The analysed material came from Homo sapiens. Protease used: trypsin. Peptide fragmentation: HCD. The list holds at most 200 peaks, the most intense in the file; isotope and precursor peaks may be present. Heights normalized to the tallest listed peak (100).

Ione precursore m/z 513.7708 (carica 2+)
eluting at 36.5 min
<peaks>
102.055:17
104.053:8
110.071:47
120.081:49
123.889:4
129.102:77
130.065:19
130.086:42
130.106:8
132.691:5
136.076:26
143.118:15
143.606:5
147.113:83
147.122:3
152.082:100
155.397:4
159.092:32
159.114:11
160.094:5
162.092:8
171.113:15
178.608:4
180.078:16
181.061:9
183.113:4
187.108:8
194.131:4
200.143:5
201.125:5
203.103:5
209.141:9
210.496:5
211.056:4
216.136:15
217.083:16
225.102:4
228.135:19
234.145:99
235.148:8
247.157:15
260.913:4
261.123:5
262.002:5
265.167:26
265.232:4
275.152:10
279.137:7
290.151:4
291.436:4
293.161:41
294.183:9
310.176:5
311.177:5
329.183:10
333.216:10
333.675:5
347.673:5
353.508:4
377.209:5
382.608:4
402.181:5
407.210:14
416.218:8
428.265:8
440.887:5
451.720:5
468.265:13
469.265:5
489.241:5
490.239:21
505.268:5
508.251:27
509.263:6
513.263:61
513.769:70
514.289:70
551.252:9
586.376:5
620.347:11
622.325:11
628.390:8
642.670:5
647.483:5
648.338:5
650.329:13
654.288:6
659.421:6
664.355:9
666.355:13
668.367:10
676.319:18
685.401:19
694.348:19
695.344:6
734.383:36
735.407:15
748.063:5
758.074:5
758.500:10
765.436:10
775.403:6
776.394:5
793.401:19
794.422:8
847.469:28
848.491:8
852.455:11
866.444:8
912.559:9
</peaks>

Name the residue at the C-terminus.
Lysine, written K.

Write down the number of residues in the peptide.
The peptide is 8 residues long.

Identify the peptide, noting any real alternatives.
(ac)-HINTWVSK [very high]

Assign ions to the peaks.
110.071	immonium H
129.102	y1-H2O
130.086	y1-NH3
130.106	y1-H2O 13C
147.113	y1
152.082	a1
159.092	immonium W
159.114	int VS-CO
160.094	immonium W 13C
180.078	b1
187.108	int VS
216.136	y2-H2O
228.135	int IN
234.145	y2
235.148	y2 13C
265.167	a2
275.152	b2-H2O
293.161	b2
329.183	int INT
333.216	y3
347.673	b5^2+
402.181	int NTW
407.210	b3
490.239	b4-H2O
505.268	precursor-NH3^2+
508.251	b4
620.347	y5
676.319	b5-H2O
734.383	y6
793.401	b6
847.469	y7

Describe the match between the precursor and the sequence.
Using the theoretical m/z of 513.7720, one obtains an error of -2.3 ppm.

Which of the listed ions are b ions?
b1, b2, b3, b4, b5 and b6.